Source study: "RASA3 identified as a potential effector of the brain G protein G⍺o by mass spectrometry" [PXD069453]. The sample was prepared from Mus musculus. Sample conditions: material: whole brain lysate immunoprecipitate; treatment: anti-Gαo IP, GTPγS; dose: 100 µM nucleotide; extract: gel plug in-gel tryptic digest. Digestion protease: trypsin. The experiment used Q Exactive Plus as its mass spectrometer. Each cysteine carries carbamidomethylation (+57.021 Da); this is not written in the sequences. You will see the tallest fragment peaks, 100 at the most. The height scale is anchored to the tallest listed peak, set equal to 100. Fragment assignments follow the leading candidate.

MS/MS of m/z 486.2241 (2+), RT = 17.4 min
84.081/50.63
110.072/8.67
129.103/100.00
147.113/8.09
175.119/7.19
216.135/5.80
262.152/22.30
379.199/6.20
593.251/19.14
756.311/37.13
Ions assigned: 84.081 immonium K-NH3, 175.119 y1+, 216.135 b2+, 262.152 y2+, 379.199 b3+, 593.251 y5+, 756.311 y6+
Rank 1: SKYSEDSR (confidence 0.99)
Monoisotopic mass: 970.4356 Da; Mass error: -2.0 ppm; Measured neutral mass: 970.434 Da; Residues whose order the peaks leave open: S1-K2, S4-D6